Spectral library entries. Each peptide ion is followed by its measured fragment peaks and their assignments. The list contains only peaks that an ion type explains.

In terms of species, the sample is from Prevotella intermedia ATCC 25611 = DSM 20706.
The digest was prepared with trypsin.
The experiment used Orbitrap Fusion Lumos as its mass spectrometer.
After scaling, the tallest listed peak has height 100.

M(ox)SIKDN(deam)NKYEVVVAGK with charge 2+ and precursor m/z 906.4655
(129.102) 98 "y1-18"
(130.086) 12 "y1-17"
(136.076) 11 "Y immonium"
(147.113) 47 "y1"
(171.113) 13 "int. VA"
(204.134) 68 "y2"
(207.080) 17 "a2"
(235.074) 56 "b2"
(242.186) 16 "int. IK"
(275.171) 100 "y3"
(330.148) 19 "b3-18"
(348.159) 57 "b3"
(374.240) 58 "y4"
(392.181) 19 "int. YEV"
(473.309) 22 "y5"
(620.780) 21 "b10^2"
(642.308) 20 "b6-64"
(670.319) 18 "b11^2"
(706.306) 20 "b6"
(874.466) 41 "prec-64^2"
(1106.614) 28 "y10"
(1221.648) 24 "y11"
(1336.668) 19 "y12"
Match confidence: very strong

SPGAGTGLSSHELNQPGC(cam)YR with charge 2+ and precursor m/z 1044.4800
(110.071) 6 "H immonium"
(157.097) 9 "a2"
(175.119) 15 "y1"
(224.103) 9 "b3-18"
(226.119) 7 "int. QP"
(242.114) 10 "b3"
(283.141) 5 "int. QPG"
(453.210) 9 "b6-18"
(510.231) 6 "b7-18"
(555.234) 10 "y4"
(635.260) 10 "y5-17"
(641.328) 8 "b8"
(652.288) 100 "y5"
(710.354) 5 "b9-18"
(763.324) 6 "y6-17"
(780.345) 25 "y6"
(809.374) 8 "y14^2"
(851.383) 7 "y15-17^2"
(877.360) 8 "y7-17"
(879.394) 7 "y16-18^2"
(888.412) 17 "y16^2"
(894.389) 35 "y7"
(923.923) 8 "y17^2"
(934.434) 8 "b11-18"
(952.443) 21 "b11"
(991.959) 8 "y19-18^2"
(1000.968) 17 "y19^2"
(1007.473) 43 "y8"
(1035.478) 21 "prec-18^2"
(1053.495) 7 "a12"
(1081.489) 12 "b12"
(1136.517) 36 "y9"
(1194.569) 6 "b13"
(1273.576) 34 "y10"
(1360.609) 30 "y11"
(1429.633) 8 "y12-18"
(1436.679) 11 "b15"
(1447.638) 61 "y12"
(1560.719) 14 "y13"
(1617.739) 22 "y14"
(1718.777) 11 "y15"
(1775.817) 10 "y16"
(1903.881) 8 "y18"
Match confidence: very strong

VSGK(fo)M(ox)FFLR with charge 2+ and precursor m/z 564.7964
(86.096) 11 "L/I immonium"
(117.066) 5 "int. SG-28"
(120.080) 15 "F immonium"
(145.061) 14 "int. SG"
(158.092) 4 "y1-17"
(159.113) 71 "a2"
(169.097) 6 "b2-18"
(175.119) 55 "y1"
(187.107) 49 "b2"
(214.118) 27 "int. GK(fo)"
(226.118) 9 "b3-18"
(271.176) 6 "y2-17"
(283.140) 6 "int. SGK(fo)-18"
(288.203) 38 "y2"
(295.112) 4 "int. M(ox)F"
(301.151) 32 "int. SGK(fo)"
(361.154) 7 "int. GK(fo)M(ox)"
(400.219) 6 "b4"
(411.236) 8 "y6-64^2"
(418.245) 4 "y3-17"
(435.271) 43 "y3"
(439.748) 11 "y7-64^2"
(443.236) 13 "y6^2"
(448.186) 10 "int. SGK(fo)M(ox)"
(471.747) 8 "y7^2"
(483.263) 21 "y8-64^2"
(515.264) 14 "y8^2"
(515.764) 17 "y8^2 isotope"
(582.339) 74 "y4"
(665.377) 57 "y5-64"
(729.375) 63 "y5"
(821.466) 15 "y6-64"
(878.487) 100 "y7-64"
(885.463) 10 "y6"
(942.485) 55 "y7"
(965.519) 86 "y8-64"
(1011.504) 6 "y8-18"
(1012.508) 7 "y8-18 isotope"
(1029.517) 60 "y8"
Match confidence: strong

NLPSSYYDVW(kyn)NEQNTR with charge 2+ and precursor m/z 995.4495
(136.076) 34 "Y immonium"
(157.097) 18 "int. PS-28"
(167.081) 20 "int. PS-18"
(175.119) 17 "y1"
(185.092) 28 "int. PS"
(200.139) 100 "a2"
(216.098) 8 "int. NT"
(228.134) 21 "b2"
(254.114) 48 "int. PSS-18"
(272.124) 18 "int. PSS"
(390.209) 12 "y3"
(435.187) 9 "int. PSSY"
(442.159) 10 "int. YYD"
(518.269) 27 "y4"
(647.313) 20 "y5"
(713.277) 28 "int. PSSYYD"
(761.355) 50 "y6"
(881.888) 9 "y14^2"
(934.403) 38 "y7-17"
(951.429) 66 "y7"
(1050.496) 62 "y8"
(1165.524) 62 "y9"
(1328.587) 71 "y10"
(1491.652) 19 "y11"
(1492.656) 20 "y11 isotope"
(1578.685) 25 "y12"
(1579.684) 30 "y12 isotope"
(1665.719) 20 "y13"
(1762.764) 36 "y14"
(1763.766) 45 "y14 isotope"
Match confidence: strong

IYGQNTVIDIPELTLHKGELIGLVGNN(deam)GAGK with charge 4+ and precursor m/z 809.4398
(110.071) 16 "H immonium"
(129.102) 30 "y1-18"
(136.075) 100 "Y immonium"
(147.113) 17 "y1"
(171.113) 11 "int. IG"
(201.123) 23 "int. TV"
(204.134) 9 "y2"
(227.103) 20 "int. PE"
(229.118) 15 "int. ID"
(249.160) 51 "a2"
(258.145) 17 "y3-17"
(275.173) 10 "y3"
(277.155) 24 "b2"
(315.167) 12 "y4-17"
(332.193) 46 "y4"
(349.151) 9 "int. YGQ"
(447.221) 31 "y5"
(561.263) 15 "y6"
(618.285) 88 "y7"
(717.353) 46 "y8"
(758.381) 11 "b7-18"
(759.371) 14 "b7-17"
(776.393) 14 "b7"
(813.411) 11 "y9-17"
(887.458) 51 "y10"
(986.498) 11 "b9-18"
(1000.544) 13 "y11"
(1004.505) 28 "b9"
(1050.575) 11 "y21-18^2"
(1059.581) 51 "y21^2"
(1116.121) 12 "y22^2"
(1173.635) 15 "y23^2"
(1230.183) 17 "y24^2"
(1299.690) 15 "y14"
(1427.782) 10 "y15"
Match confidence: very strong